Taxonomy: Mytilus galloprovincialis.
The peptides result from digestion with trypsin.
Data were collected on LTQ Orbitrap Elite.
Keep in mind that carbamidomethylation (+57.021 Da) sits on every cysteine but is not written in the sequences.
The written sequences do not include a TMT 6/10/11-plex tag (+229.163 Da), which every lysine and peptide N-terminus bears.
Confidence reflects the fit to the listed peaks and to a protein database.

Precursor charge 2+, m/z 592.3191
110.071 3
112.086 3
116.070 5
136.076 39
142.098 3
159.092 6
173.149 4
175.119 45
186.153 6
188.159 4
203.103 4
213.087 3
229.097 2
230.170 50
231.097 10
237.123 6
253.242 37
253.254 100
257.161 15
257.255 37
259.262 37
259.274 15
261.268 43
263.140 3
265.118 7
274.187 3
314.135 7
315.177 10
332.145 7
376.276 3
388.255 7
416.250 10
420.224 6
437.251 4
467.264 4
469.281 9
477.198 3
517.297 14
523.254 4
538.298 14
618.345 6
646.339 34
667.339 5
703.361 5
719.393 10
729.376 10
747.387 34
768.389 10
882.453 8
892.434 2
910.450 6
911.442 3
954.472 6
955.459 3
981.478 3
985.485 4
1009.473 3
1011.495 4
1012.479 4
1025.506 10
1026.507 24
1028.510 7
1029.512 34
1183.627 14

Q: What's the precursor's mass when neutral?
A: Neutral mass: 1182.624 Da; formula: (m/z − 1.00728) × 2.

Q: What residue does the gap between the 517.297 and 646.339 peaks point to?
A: Here the gap is 129.042, a match for glutamate (E) with its residue mass of 129.043.

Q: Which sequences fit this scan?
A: WTETYVR (99%)

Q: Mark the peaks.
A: 112.086 immonium R-NH3, 136.076 immonium Y, 159.092 immonium W, 175.119 y1, 230.170 whole tag, 257.161 y2-NH3, 274.187 y2, 314.135 int TET-H2O, 332.145 int TET, 388.255 a1, 416.250 b1, 420.224 y3-NH3, 437.251 y3, 517.297 b2, 538.298 y4, 618.345 a3, 646.339 b3, 667.339 y5, 719.393 a4, 729.376 b4-H2O, 747.387 b4, 768.389 y6, 882.453 a5, 892.434 b5-H2O, 910.450 b5, 1183.627 p

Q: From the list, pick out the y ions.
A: y1, y2, y3, y4, y5 and y6.

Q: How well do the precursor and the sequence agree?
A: The deviation from the calculated m/z of 592.3191 is 0.0 ppm.

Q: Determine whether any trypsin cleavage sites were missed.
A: There are none.

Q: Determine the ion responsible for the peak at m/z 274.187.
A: m/z 274.187 corresponds to y2, i.e. the last 2 residues (VR), charge 1+.